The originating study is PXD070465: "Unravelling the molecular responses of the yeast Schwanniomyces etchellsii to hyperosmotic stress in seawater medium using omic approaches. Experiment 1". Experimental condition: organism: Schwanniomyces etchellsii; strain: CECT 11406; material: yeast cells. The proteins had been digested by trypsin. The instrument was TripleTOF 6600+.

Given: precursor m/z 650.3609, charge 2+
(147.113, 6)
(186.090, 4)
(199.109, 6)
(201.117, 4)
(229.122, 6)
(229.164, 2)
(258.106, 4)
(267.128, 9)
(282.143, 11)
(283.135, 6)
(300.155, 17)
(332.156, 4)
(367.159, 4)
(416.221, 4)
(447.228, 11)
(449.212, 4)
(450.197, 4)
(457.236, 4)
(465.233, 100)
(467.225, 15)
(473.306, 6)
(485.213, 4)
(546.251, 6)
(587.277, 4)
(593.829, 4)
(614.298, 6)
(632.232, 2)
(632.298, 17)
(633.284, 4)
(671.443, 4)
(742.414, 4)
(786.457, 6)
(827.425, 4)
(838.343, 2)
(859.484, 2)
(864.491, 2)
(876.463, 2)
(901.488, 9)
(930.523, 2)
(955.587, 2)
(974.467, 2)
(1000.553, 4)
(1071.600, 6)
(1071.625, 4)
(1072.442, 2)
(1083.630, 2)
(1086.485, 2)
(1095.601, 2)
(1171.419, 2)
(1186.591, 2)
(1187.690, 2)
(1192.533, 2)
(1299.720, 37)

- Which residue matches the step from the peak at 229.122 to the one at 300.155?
  Difference 71.033, in line with alanine (A) (residue mass 71.037).

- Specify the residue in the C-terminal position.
  Lysine (K)

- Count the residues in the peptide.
  Residue count: 12.

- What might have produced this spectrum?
  IDAVDDVVPTKK
ID confidence: firm

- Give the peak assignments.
  147.113	y1
229.122	b2
282.143	b3-H2O
300.155	b3
473.306	y4
593.829	y11^2
671.443	y6
786.457	y7
827.425	b8
901.488	y8
1000.553	y9
1071.600	y10

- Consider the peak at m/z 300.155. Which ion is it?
  Peak m/z 300.155 -> b3: the first 3 residues (IDA), charge 1+.

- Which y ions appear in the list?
  y1, y4, y6, y7, y8, y9, y10 and y11.

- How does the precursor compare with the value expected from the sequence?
  The error is -0.7 ppm relative to the theoretical m/z of 650.3614.